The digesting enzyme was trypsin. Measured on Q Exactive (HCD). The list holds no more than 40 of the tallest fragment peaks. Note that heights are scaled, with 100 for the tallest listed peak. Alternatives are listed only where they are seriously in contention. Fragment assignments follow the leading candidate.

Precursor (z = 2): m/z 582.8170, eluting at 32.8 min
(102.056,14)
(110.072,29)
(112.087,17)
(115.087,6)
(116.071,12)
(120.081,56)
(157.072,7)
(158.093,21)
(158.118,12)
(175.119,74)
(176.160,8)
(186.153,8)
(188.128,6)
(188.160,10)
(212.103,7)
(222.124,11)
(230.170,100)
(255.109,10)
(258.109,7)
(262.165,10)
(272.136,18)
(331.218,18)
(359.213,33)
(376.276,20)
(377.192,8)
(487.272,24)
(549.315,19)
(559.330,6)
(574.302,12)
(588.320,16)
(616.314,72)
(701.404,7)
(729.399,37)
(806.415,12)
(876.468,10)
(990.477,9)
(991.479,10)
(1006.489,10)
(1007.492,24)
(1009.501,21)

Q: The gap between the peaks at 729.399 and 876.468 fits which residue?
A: It works out to 147.069, which fits phenylalanine (F) (residue mass 147.068).

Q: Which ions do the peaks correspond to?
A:
175.119 y1
549.315 y4
806.415 y6
359.213 b1
487.272 b2
616.314 b3
729.399 b4
876.468 b5
158.093 y1-NH3
272.136 y2-NH3
331.218 a1
588.320 a3
701.404 a4
574.302 precursor-NH3²⁺
258.109 internal QE
102.056 imm E
112.087 imm R-NH3
120.081 imm F
230.170 tag ion

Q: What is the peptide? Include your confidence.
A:
#1 (tmt)-EQELFNR	very strong, 99%